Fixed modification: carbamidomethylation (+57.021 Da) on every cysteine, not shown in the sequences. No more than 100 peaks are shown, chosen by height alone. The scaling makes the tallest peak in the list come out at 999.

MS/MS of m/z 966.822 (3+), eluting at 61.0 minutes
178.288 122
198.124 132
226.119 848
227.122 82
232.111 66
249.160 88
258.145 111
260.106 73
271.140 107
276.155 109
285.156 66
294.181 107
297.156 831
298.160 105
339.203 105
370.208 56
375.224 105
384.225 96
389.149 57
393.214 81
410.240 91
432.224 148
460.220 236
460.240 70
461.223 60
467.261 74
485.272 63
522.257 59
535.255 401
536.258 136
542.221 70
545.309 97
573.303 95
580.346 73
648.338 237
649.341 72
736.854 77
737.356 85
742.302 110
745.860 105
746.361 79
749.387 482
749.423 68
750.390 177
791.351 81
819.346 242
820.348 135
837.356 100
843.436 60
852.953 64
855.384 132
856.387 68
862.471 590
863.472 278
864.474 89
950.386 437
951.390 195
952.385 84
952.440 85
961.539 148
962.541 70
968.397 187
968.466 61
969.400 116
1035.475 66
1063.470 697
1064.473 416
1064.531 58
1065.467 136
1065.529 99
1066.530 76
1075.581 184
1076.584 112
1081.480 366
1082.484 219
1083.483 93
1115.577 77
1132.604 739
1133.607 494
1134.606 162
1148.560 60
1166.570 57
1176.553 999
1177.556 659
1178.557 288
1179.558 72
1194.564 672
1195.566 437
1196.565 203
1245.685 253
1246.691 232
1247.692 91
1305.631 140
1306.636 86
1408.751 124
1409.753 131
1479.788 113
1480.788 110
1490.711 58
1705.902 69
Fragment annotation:
- 276.155: y2
- 375.224: y3
- 535.255: y4
- 648.338: y5
- 749.387: y6
- 862.471: y7
- 961.539: y8
- 1075.581: y9
- 1132.604: y10
- 1245.685: y11
- 1408.751: y12
- 1479.788: y13
- 852.953: y15^2
- 837.356: b7
- 1081.480: b9
- 1194.564: b10
- 1490.711: b13
- 745.860: b13^2
- 258.145: y2-H2O
- 1115.577: y10-NH3
- 393.214: b4-H2O
- 522.257: b5-H2O
- 819.346: b7-H2O
- 950.386: b8-H2O
- 1063.470: b9-H2O
- 1176.553: b10-H2O
- 736.854: b13-H2O^2
- 1166.570: a10
- 198.124: internal PQ-CO
- 226.119: internal PQ
- 232.111: internal CV-CO
- 260.106: internal CV
- 271.140: internal GNV
- 285.156: internal LGN
- 297.156: internal PQA
- 339.203: internal LPQ
- 384.225: internal LGNV
- 389.149: internal CVE
- 410.240: internal LPQA
- 460.220: internal PQAY
- 542.221: internal CHML
- 573.303: internal PQAYL
- 227.122: internal PQ+i
- 298.160: internal PQA+i
- 461.223: internal PQAY+i
- 536.258: y4+i
- 649.341: y5+i
- 737.356: b13-H2O^2+i
- 746.361: b13^2+i
- 750.390: y6+i
- 820.348: b7-H2O+i
- 863.472: y7+i
- 864.474: y7+2i
- 951.390: b8-H2O+i
- 952.385: b8-H2O+2i
- 962.541: y8+i
- 1064.473: b9-H2O+i
- 1065.467: b9-H2O+2i
- 1076.584: y9+i
- 1082.484: b9+i
- 1083.483: b9+2i
- 1133.607: y10+i
- 1134.606: y10+2i
- 1177.556: b10-H2O+i
- 1178.557: b10-H2O+2i
- 1179.558: b10-H2O+3i
- 1195.566: b10+i
- 1196.565: b10+2i
- 1246.691: y11+i
- 1247.692: y11+2i
- 1409.753: y12+i
- 1480.788: y13+i
Proposed sequence: EPIAECHMLLPQAYLGNVITLCVEK
Reliability: 0.99
Also possible: none close
Molecular formula: C128H208N32O38S3 | Calculated mass: 2897.4489 Da | Matched intensity: 86% | Protein: Elongation factor 4 (lepA, P60787) | Protein's organism: Escherichia coli | Stretches of unproven order: E1-H7, M8-L9, P11-Q12, E24-K25

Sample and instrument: Sample from Escherichia coli. The study develops and validates false-discovery-rate estimation for protein-protein interactions identified by crosslinking mass spectrometry in E. coli. In this dataset, complexes affinity-purified from E. coli K12 strains with endogenously SPA-tagged RpoB, NusG or YacL were crosslinked with the photoactivatable crosslinker sulfo-SDA. Crosslinked peptides were separated by size exclusion and acquired per fraction in duplicate injections to map the binding site of YacL on RNA polymerase. Anti-FLAG pulldown with TEV elution; sulfo-SDA crosslinking (50-1000 µM) with UV stimulation at 365 nm; LysC/trypsin digestion; Superdex peptide SEC fractionation; nanoLC on 50 cm EASY-Spray C18; Orbitrap Fusion Lumos DDA with HCD; xiSEARCH. Experimental condition: run type: fraction series; strain: K12; material: affinity pull-down eluate from cell lysate; genotype: SPA-tagged yacL; treatment: anti-FLAG pull-down, bait YacL; extract: sulfo-SDA crosslinked tryptic peptides, peptide size exclusion fraction; fraction: SEC fraction 06. Digestion was done with trypsin. Analysis was carried out on Orbitrap Fusion Lumos.